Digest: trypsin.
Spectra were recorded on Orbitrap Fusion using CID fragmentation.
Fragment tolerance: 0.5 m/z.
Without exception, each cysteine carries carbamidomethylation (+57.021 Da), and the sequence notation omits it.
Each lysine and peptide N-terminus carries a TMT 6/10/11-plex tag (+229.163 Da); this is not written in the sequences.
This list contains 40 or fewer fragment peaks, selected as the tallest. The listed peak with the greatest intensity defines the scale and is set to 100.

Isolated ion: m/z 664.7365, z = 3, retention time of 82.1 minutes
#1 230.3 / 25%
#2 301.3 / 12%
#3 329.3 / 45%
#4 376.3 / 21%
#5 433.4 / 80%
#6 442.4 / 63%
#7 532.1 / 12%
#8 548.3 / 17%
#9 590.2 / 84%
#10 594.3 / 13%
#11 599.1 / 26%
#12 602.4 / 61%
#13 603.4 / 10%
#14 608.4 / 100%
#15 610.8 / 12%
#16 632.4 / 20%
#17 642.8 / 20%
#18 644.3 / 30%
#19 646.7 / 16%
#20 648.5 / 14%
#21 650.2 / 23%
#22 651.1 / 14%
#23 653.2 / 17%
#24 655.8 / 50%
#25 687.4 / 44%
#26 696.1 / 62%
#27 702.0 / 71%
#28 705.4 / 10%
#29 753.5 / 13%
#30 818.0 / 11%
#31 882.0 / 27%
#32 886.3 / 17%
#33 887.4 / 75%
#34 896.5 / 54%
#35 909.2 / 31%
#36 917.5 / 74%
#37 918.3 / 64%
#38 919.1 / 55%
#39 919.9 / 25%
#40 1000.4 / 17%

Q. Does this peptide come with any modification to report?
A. None.

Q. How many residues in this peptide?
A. The peptide is 12 residues long.

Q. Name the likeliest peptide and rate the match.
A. GSLDQSLKDTLK (very strong)

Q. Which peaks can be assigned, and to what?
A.
m/z 376.3: y1
m/z 590.2: y3
m/z 705.4: y4
m/z 532.1: y5++
m/z 632.4: y7++
m/z 696.1: y8++
m/z 753.5: y9++
m/z 602.4: b4
m/z 644.3: b8++
m/z 702.0: b9++
m/z 603.4: b4 M+1

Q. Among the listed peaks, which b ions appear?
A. b4, b8 and b9.

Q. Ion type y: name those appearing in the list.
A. y1, y3, y4, y5, y7, y8 and y9.

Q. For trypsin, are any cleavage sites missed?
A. n = 1; after K8.